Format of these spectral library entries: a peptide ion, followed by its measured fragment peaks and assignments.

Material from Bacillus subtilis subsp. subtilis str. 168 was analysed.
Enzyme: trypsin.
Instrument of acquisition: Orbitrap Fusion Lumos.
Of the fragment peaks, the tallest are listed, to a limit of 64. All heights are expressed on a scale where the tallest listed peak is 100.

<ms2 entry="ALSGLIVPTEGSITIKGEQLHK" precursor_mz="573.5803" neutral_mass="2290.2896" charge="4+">
<peaks>
<p mz="925.5228" intensity="7" label="y17++"/>
<p mz="880.9811" intensity="2"/>
<p mz="868.9811" intensity="24" label="y16++"/>
<p mz="859.9769" intensity="5" label="y16-H2O++"/>
<p mz="839.4728" intensity="4" label="y7+"/>
<p mz="819.4469" intensity="100" label="y15++"/>
<p mz="810.4834" intensity="4"/>
<p mz="810.4415" intensity="19" label="y15-H2O++"/>
<p mz="790.5509" intensity="3"/>
<p mz="775.9133" intensity="8"/>
<p mz="770.9197" intensity="8" label="y14++"/>
<p mz="761.9142" intensity="4" label="y14-H2O++"/>
<p mz="754.4429" intensity="16"/>
<p mz="753.9407" intensity="14"/>
<p mz="746.3920" intensity="5"/>
<p mz="745.9081" intensity="2"/>
<p mz="720.8987" intensity="11" label="y13++ 13C"/>
<p mz="720.3965" intensity="9" label="y13++"/>
<p mz="711.3781" intensity="5" label="y6+"/>
<p mz="703.0635" intensity="14" label="y20+++"/>
<p mz="697.3982" intensity="11"/>
<p mz="697.0604" intensity="4"/>
<p mz="655.8752" intensity="18" label="y12++"/>
<p mz="654.4185" intensity="8" label="b7+"/>
<p mz="647.6518" intensity="3"/>
<p mz="636.4095" intensity="6" label="b7-H2O+"/>
<p mz="632.8778" intensity="6"/>
<p mz="630.3333" intensity="2"/>
<p mz="627.3629" intensity="3" label="y11++"/>
<p mz="626.4244" intensity="4" label="a7+"/>
<p mz="583.8494" intensity="3" label="y10++"/>
<p mz="579.6564" intensity="7" label="y16+++"/>
<p mz="569.3278" intensity="12" label="precursor-NH3++++"/>
<p mz="569.0777" intensity="14" label="precursor-H2O++++"/>
<p mz="567.3043" intensity="3"/>
<p mz="565.0756" intensity="22"/>
<p mz="564.8253" intensity="15"/>
<p mz="564.5744" intensity="13"/>
<p mz="555.3501" intensity="20" label="b6+"/>
<p mz="546.6339" intensity="67" label="y15+++"/>
<p mz="543.3018" intensity="2"/>
<p mz="541.3348" intensity="5"/>
<p mz="540.6304" intensity="4"/>
<p mz="537.3391" intensity="6" label="b6-H2O+"/>
<p mz="527.3552" intensity="6" label="a6+"/>
<p mz="524.7791" intensity="4"/>
<p mz="524.7567" intensity="4"/>
<p mz="524.3300" intensity="2"/>
<p mz="523.5487" intensity="5"/>
<p mz="470.2976" intensity="14"/>
<p mz="442.3027" intensity="3"/>
<p mz="442.2661" intensity="15" label="b5+"/>
<p mz="424.2555" intensity="3" label="b5-H2O+"/>
<p mz="371.2291" intensity="14" label="internal LSGL"/>
<p mz="343.2336" intensity="4" label="internal TIK"/>
<p mz="327.7129" intensity="8"/>
<p mz="284.1719" intensity="3" label="y2+"/>
<p mz="258.1449" intensity="12" label="internal LSG"/>
<p mz="213.1596" intensity="8" label="internal IV"/>
<p mz="185.1649" intensity="7" label="internal IV-CO"/>
<p mz="185.1284" intensity="12" label="b2+"/>
<p mz="178.2839" intensity="10"/>
<p mz="178.2788" intensity="15"/>
<p mz="157.1335" intensity="26" label="a2+"/>
</peaks>
</ms2>
Confidence: 99%

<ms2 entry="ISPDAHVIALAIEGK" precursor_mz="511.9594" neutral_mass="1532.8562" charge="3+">
<peaks>
<p mz="1052.6342" intensity="2"/>
<p mz="913.5715" intensity="7" label="y9+"/>
<p mz="888.4953" intensity="3"/>
<p mz="859.4767" intensity="14"/>
<p mz="817.4573" intensity="2"/>
<p mz="814.5024" intensity="10" label="y8+"/>
<p mz="791.3024" intensity="2"/>
<p mz="787.4706" intensity="9"/>
<p mz="746.3930" intensity="17"/>
<p mz="711.9321" intensity="2"/>
<p mz="710.8931" intensity="29" label="y14++"/>
<p mz="704.3718" intensity="3"/>
<p mz="702.3913" intensity="2"/>
<p mz="701.4191" intensity="11" label="y7+"/>
<p mz="674.3868" intensity="24"/>
<p mz="667.3772" intensity="100" label="y13++"/>
<p mz="666.3814" intensity="3"/>
<p mz="633.3355" intensity="3" label="internal PDAHVI"/>
<p mz="633.3086" intensity="18"/>
<p mz="630.3818" intensity="5" label="y6+"/>
<p mz="618.8507" intensity="5" label="y12++"/>
<p mz="607.2835" intensity="3"/>
<p mz="575.3185" intensity="18"/>
<p mz="561.3369" intensity="7" label="y11++"/>
<p mz="525.8186" intensity="2" label="y10++"/>
<p mz="520.2513" intensity="13" label="internal PDAHV"/>
<p mz="518.2826" intensity="5"/>
<p mz="517.2977" intensity="6" label="y5+"/>
<p mz="506.2895" intensity="4" label="precursor-H2O+++ 13C"/>
<p mz="505.9564" intensity="3" label="precursor-H2O+++"/>
<p mz="493.8400" intensity="4"/>
<p mz="476.2497" intensity="2"/>
<p mz="474.2636" intensity="2" label="y14+++"/>
<p mz="445.2538" intensity="34" label="y13+++"/>
<p mz="430.2420" intensity="4"/>
<p mz="421.1830" intensity="8" label="internal PDAH"/>
<p mz="395.7361" intensity="2"/>
<p mz="394.2389" intensity="3"/>
<p mz="389.2390" intensity="2"/>
<p mz="373.7001" intensity="5"/>
<p mz="358.1608" intensity="2"/>
<p mz="352.6898" intensity="5"/>
<p mz="337.6968" intensity="2"/>
<p mz="333.1767" intensity="6" label="y3+"/>
<p mz="317.1709" intensity="2"/>
<p mz="315.1667" intensity="3" label="y3-H2O+"/>
<p mz="311.2579" intensity="2"/>
<p mz="303.1740" intensity="3"/>
<p mz="284.1238" intensity="2" label="internal PDA"/>
<p mz="260.6296" intensity="2"/>
<p mz="229.1177" intensity="2"/>
<p mz="209.1030" intensity="2" label="internal AH"/>
<p mz="204.1340" intensity="9" label="y2+"/>
<p mz="201.1232" intensity="35" label="b2+"/>
<p mz="199.1802" intensity="2"/>
<p mz="185.1647" intensity="3"/>
<p mz="185.1283" intensity="3" label="internal IA"/>
<p mz="178.2829" intensity="10"/>
<p mz="178.2778" intensity="14"/>
<p mz="173.1283" intensity="26" label="a2+"/>
<p mz="147.1129" intensity="2" label="y1+"/>
<p mz="130.0863" intensity="2" label="y1-NH3+"/>
<p mz="129.1023" intensity="3" label="y1-H2O+"/>
<p mz="129.0547" intensity="3"/>
</peaks>
</ms2>
Confidence: 99%